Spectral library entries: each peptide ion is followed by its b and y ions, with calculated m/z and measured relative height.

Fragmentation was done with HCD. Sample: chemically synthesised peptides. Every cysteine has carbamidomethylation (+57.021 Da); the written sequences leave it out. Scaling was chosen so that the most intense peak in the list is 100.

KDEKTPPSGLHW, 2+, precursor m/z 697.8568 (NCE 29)
205.097 12 y1
244.129 13 b2
342.156 40 y2
373.172 13 b3
397.203 2 y7²⁺
455.240 2 y3
501.267 27 b4
512.262 3 y4
527.282 2 b10²⁺
576.296 4 y10²⁺
595.812 59 b11²⁺
599.294 3 y5
602.314 28 b5
633.809 10 y11²⁺
696.346 13 y6
699.367 2 b6
793.399 100 y7
883.452 1 b8
894.447 24 y8
940.473 2 b9
1022.542 5 y9
1053.557 20 b10
1151.584 9 y10
1266.611 4 y11

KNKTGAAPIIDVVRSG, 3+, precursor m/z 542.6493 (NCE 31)
163.071 2 y2
243.145 2 b2
319.172 7 y3
336.195 6 b7²⁺
373.214 6 y7²⁺
384.722 60 b8²⁺
418.241 27 y4
441.264 48 b9²⁺
478.282 33 y9²⁺
497.806 9 b10²⁺
513.801 2 y10²⁺
517.309 35 y5
529.309 1 b5
555.319 13 b11²⁺
600.346 6 b6
604.854 2 b12²⁺
632.336 100 y6
671.383 39 b7
692.401 2 y14²⁺
745.420 82 y7
749.423 3 y15²⁺
768.436 1 b8
858.504 14 y8
881.520 24 b9
955.557 11 y9

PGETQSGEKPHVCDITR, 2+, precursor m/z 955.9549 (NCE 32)
175.119 16 y1
284.124 8 b3
389.251 24 y3
504.278 8 y4
513.230 8 b5
600.262 5 b6
664.308 16 y5
786.326 16 b8
814.396 18 y14²⁺
878.918 8 y15²⁺
900.436 11 y7
907.429 16 y16²⁺
914.421 18 b9
997.488 100 y8
1125.583 18 y9
1254.626 11 y10
1311.647 13 y11
1398.679 24 y12
1522.659 8 b14

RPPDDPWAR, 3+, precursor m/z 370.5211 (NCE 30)
175.119 52 y1
233.624 2 b4²⁺
246.156 57 y2
254.161 55 b2
265.148 50 y4²⁺
432.235 100 y3
466.241 59 b4
529.288 81 y4
581.268 85 b5
644.315 2 y5
678.321 7 b6

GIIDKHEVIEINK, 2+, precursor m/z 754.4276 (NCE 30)
147.113 36 y1
171.113 30 b2
261.156 100 y2
284.197 18 b3
374.240 43 y3
399.224 16 b4
446.748 7 b8²⁺
491.272 23 y8²⁺
503.282 51 y4
527.319 6 b5
555.319 35 y9²⁺
567.811 43 b10²⁺
612.833 29 y10²⁺
616.366 20 y5
624.353 13 b11²⁺
669.375 39 y11²⁺
681.375 10 b12²⁺
715.435 21 y6
793.420 33 b7
844.477 38 y7
892.489 38 b8
981.536 92 y8
1005.573 42 b9
1109.631 13 y9
1134.615 64 b10
1224.658 21 y10
1247.699 41 b11
1337.742 9 y11
1361.742 12 b12

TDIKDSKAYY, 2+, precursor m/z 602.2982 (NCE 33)
182.081 48 y1
217.082 100 b2
330.166 13 b3
345.145 67 y2
394.711 5 b7²⁺
416.182 4 y3
430.230 21 b8²⁺
437.719 41 y7²⁺
458.261 3 b4
494.261 73 y8²⁺
511.761 39 b9²⁺
544.277 9 y4
551.774 19 y9²⁺
573.288 32 b5
631.309 25 y5
660.320 17 b6
746.336 65 y6
788.415 22 b7
859.452 53 b8
874.430 96 y7
987.515 18 y8
1022.515 11 b9

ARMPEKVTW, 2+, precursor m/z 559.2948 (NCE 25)
205.097 22 y1
306.145 100 y2
406.726 22 b7²⁺
457.250 78 b8²⁺
585.281 22 b5
713.376 33 b6
812.445 89 b7

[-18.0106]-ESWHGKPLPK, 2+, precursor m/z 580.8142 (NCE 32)
147.113 16 y1
244.166 100 y2
357.250 3 y3
388.742 28 y7²⁺
402.693 8 b7²⁺
454.302 16 y4
459.235 5 b8²⁺
481.782 4 y8²⁺
507.761 7 b9²⁺
522.210 27 b4
579.231 12 b5
582.397 4 y5
639.419 35 y6
707.326 20 b6
776.478 5 y7
804.379 6 b7
917.463 48 b8

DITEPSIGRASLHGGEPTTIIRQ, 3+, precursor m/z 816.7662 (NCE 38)
147.076 84 y1
229.118 90 b2
303.178 9 y2
330.166 23 b3
416.262 9 y3
604.823 10 y11²⁺
630.393 12 y5
731.441 8 y6
828.494 68 y7
846.961 12 y16²⁺
859.429 6 b17²⁺
947.019 23 y18²⁺
957.536 9 y8
995.545 100 y19²⁺
1014.558 13 y9
1060.066 7 y20²⁺
1071.579 41 y10
1110.590 21 y21²⁺
1208.638 11 y11

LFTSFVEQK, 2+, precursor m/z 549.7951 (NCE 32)
147.113 11 y1
261.160 65 b2
275.171 36 y2
325.679 2 y5²⁺
362.207 8 b3
404.214 27 y3
419.719 1 y7²⁺
503.282 24 y4
650.351 23 y5
737.383 34 y6
838.430 100 y7
985.499 18 y8

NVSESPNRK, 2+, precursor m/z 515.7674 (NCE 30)
147.113 2 y1
214.119 31 b2
301.151 2 b3
409.212 23 y7²⁺
458.746 9 y8²⁺
514.310 14 y4
601.342 22 y5
730.384 15 y6
817.416 100 y7
916.485 1 y8

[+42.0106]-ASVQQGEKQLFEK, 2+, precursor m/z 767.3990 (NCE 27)
147.113 54 y1
201.087 22 b2
276.155 66 y2
300.155 75 b3
423.224 61 y3
428.214 19 b4
536.308 36 y4
556.291 32 b10²⁺
613.294 15 b6
617.825 35 y10²⁺
664.366 16 y5
667.359 73 y11²⁺
710.875 88 y12²⁺
792.461 38 y6
978.525 100 y8
998.490 26 b9
1106.584 41 y9
1111.574 60 b10
1234.643 45 y10
1258.643 21 b11
1387.685 25 b12